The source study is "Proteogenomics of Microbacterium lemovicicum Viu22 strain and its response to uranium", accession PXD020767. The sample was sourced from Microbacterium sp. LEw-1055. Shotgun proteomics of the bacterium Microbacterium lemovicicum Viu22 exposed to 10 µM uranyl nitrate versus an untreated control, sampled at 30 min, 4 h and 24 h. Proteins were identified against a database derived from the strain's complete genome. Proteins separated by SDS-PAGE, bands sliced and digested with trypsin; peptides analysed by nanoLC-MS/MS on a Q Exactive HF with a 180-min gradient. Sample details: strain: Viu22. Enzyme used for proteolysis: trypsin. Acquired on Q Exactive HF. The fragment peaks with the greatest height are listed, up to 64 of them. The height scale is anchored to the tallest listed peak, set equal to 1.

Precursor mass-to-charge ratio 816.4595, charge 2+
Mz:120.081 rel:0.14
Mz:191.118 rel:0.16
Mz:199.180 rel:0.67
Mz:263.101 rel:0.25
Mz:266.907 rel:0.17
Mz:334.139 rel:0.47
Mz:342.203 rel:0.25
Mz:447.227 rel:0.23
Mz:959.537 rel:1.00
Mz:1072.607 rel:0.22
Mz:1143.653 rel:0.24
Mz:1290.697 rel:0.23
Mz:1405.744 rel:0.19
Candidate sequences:
  LIDFAISNLVNSGLR | strong, 90%
Formula: C73H122N20O22 | Theoretical neutral mass: 1630.9043 Da | Explained intensity: 92% | Neutral mass: 1630.904 Da
Identified fragments: immonium F (120.081), a(2) (199.180), internal DF (263.101), internal DFA (334.139), b(3) (342.203), internal IDFA (447.227), y(9) (959.537), y(10) (1072.607), y(11) (1143.653), y(12) (1290.697), y(13) (1405.744)